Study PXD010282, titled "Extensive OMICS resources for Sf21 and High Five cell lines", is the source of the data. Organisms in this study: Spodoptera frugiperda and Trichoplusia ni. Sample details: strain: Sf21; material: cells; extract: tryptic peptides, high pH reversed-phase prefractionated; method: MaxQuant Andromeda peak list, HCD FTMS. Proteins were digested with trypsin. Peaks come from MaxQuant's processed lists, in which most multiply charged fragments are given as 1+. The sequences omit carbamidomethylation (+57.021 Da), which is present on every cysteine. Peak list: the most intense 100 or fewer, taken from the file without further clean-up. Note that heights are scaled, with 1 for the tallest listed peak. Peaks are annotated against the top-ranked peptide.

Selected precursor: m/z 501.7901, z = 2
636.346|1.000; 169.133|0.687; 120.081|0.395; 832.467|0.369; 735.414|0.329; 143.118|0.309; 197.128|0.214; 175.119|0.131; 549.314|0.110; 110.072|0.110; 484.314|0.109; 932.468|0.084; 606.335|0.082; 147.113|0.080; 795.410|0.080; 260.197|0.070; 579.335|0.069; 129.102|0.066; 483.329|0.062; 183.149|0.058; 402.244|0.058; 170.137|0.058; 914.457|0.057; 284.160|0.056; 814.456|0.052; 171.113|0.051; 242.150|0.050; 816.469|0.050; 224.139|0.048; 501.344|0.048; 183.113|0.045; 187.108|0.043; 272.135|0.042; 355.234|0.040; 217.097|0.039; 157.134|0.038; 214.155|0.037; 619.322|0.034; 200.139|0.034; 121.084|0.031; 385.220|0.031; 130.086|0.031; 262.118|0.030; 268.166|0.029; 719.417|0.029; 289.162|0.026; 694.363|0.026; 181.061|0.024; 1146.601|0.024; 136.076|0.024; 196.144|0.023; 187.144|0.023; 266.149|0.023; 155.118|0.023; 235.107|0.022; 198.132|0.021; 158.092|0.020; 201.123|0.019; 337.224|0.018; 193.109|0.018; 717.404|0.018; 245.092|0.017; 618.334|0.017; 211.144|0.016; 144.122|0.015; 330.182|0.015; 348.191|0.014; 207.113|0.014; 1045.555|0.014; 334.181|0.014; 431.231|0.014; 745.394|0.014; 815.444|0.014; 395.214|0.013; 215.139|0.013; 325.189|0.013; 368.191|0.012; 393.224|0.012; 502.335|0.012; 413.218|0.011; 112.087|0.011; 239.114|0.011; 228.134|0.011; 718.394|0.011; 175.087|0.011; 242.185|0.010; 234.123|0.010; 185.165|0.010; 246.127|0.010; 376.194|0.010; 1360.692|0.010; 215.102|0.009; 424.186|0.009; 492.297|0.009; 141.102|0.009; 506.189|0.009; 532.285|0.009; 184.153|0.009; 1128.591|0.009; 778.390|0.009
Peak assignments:
* 175.119 = y1
* 289.162 = y2
* 402.244 = y3
* 549.314 = y4
* 636.346 = y5
* 735.414 = y6
* 832.467 = y7
* 171.113 = b2
* 268.166 = b3
* 158.092 = y1-NH3
* 272.135 = y2-NH3
* 385.220 = y3-NH3
* 532.285 = y4-NH3
* 618.334 = y5-H2O
* 619.322 = y5-NH3
* 717.404 = y6-H2O
* 718.394 = y6-NH3
* 814.456 = y7-H2O
* 815.444 = y7-NH3
* 143.118 = a2
* 169.133 = internal-PV-CO
* 183.149 = internal-LP-CO
* 187.108 = internal-VS
* 197.128 = internal-PV
* 200.139 = internal-LN-CO
* 207.113 = internal-SF-CO
* 211.144 = internal-LP
* 217.097 = internal-SF-H2O
* 228.134 = internal-LN
* 235.107 = internal-SF
* 266.149 = internal-PVS-H2O
* 284.160 = internal-PVS
* 330.182 = internal-SFL-H2O
* 348.191 = internal-SFL
* 431.231 = internal-PVSF
* 112.087 = imm(R-NH3)
* 120.081 = imm(F)
* 121.084 = imm(F) isotope
* 144.122 = a2 isotope
* 170.137 = internal-PV-CO isotope
* 184.153 = internal-LP-CO isotope
* 198.132 = internal-PV isotope
Putative IDs:
  GLPVSFLNR (prob. 99%)
Modified residues: none; Elemental formula: C46H75N13O12; Calculated monoisotopic mass: 1001.5658 Da; Error: -0.2 ppm; Backbone bonds with an ion: 7 of 8; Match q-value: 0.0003; Order taken from the database: G1-L2